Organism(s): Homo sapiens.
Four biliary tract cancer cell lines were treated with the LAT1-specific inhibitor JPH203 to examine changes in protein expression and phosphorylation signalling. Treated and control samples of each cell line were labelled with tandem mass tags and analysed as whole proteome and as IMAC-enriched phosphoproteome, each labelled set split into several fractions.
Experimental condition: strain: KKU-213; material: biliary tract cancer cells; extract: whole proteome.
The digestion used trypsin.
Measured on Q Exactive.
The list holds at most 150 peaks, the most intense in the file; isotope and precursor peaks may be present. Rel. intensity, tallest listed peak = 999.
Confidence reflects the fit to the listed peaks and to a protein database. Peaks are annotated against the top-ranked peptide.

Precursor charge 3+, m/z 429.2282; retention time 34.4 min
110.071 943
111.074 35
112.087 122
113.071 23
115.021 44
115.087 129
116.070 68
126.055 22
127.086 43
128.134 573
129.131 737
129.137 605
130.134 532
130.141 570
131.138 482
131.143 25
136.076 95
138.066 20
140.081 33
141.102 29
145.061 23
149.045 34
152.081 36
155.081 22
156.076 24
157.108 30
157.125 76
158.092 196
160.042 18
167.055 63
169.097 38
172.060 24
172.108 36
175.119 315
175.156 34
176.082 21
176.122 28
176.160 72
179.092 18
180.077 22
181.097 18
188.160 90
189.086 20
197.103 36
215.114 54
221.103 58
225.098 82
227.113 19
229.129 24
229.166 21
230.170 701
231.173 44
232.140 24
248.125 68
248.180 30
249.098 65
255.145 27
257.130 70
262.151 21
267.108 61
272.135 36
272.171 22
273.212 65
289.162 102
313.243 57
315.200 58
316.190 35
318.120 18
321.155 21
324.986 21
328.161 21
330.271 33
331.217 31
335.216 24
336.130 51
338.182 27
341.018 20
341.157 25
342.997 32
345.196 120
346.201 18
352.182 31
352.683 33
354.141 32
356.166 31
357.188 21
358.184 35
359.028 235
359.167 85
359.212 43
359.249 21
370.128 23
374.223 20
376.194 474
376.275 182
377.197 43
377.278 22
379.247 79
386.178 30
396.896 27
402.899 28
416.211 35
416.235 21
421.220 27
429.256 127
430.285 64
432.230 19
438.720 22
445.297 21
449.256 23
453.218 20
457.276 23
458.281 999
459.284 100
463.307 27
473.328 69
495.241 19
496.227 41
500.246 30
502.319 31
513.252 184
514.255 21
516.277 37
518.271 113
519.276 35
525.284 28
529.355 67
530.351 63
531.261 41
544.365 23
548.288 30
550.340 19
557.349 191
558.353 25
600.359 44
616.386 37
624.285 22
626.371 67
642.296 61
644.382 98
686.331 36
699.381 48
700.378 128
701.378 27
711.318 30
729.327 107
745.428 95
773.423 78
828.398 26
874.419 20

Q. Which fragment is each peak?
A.
175.119 → y1 +R
232.140 → y2 +G
289.162 → y3 +G
376.194 → y4 +S
513.252 → y5 +H
257.130 → y5 2+
642.296 → y6 +E
729.327 → y7 +S
828.398 → y8 +V
458.281 → b1 +[TMT6plex]-K[Succinyl]
557.349 → b2 +V
644.382 → b3 +S
773.423 → b4 +E
157.108 → y1-H2O
158.092 → y1-NH3
215.114 → y2-NH3
272.135 → y3-NH3
358.184 → y4-H2O
359.167 → y4-NH3
495.241 → y5-H2O
496.227 → y5-NH3
248.125 → y5-H2O 2+
624.285 → y6-H2O
711.318 → y7-H2O
626.371 → b3-H2O
529.355 → a2
616.386 → a3
745.428 → a4
145.061 → internal SG
197.103 → internal HS-CO
225.098 → internal HS
249.098 → internal EH-H2O
267.108 → internal EH
336.130 → internal SEH-H2O
354.141 → internal SEH
110.071 → immonium H
112.087 → immonium R-NH3
230.170 → intact tag
128.134 → reporter
129.131 → reporter
129.137 → reporter
130.134 → reporter
130.141 → reporter
131.138 → reporter
131.143 → reporter
111.074 → immonium H M+1
176.122 → y1 M+1
231.173 → intact tag M+1
377.197 → y4 M+1
459.284 → b1 M+1
514.255 → y5 M+1
558.353 → b2 M+1

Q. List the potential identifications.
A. [TMT6plex]-K[Succinyl]VSEHSGGR, 0.90